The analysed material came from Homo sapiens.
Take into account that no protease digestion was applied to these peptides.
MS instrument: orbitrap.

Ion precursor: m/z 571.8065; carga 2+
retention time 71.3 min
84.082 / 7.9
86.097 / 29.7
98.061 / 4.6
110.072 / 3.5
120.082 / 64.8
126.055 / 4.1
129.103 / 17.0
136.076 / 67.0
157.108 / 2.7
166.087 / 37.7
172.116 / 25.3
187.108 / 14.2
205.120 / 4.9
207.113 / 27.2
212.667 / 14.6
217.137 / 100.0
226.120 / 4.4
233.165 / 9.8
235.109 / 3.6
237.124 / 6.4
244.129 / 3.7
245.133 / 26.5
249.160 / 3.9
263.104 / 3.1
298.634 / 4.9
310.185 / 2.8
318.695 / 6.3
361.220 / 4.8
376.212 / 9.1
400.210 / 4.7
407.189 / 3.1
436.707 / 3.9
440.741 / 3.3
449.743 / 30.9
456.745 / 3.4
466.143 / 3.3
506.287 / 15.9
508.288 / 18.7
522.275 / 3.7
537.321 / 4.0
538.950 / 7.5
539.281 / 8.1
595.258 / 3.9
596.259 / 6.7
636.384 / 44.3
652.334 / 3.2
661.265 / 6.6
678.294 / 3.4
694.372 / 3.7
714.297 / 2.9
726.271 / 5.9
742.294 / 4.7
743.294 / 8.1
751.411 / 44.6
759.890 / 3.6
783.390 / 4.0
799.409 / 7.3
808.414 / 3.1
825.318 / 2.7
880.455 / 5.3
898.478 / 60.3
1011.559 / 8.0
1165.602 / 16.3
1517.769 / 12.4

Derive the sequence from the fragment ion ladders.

Precursor m/z 571.8065, charge 2+, neutral mass 1141.598 Da.

y ions: C-terminus first, starting mass water plus a proton (19.018):
y2 205.120: +186.102 = perhaps S + V (order unknown)
y3 361.220: +156.100 = R
y4 508.288: +147.068 = F
y5 636.384: +128.096 = K
y6 751.411: +115.027 = D
y7 898.478: +147.067 = F
y8 1011.559: +113.081 = L/I
Between the last y ion and the whole peptide (MH+): 131.05 = M

From these steps alone: MLFDKFR[186.102 Da]. Mass does not tell L from I, so L stands for either.

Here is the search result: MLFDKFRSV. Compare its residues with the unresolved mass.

SV accounts for the 186.102 gap (calc. 186.100).
Peptide mass: 1141.595 Da (calculated).

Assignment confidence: 0.99
Peak assignments: 84.082 (imm. K-NH3), 86.097 (imm. L/I), 120.082 (imm. F), 187.108 (y2-H2O), 205.120 (y2), 217.137 (a2), 235.109 (int. FD-CO), 244.129 (int. DK), 245.133 (b2), 263.104 (int. FD), 310.185 (y5-NH3++), 318.695 (y5++), 361.220 (y3), 376.212 (y6++), 440.741 (y7-H2O++), 449.743 (y7++), 506.287 (y8++), 508.288 (y4), 636.384 (y5), 751.411 (y6), 898.478 (y7), 1011.559 (y8)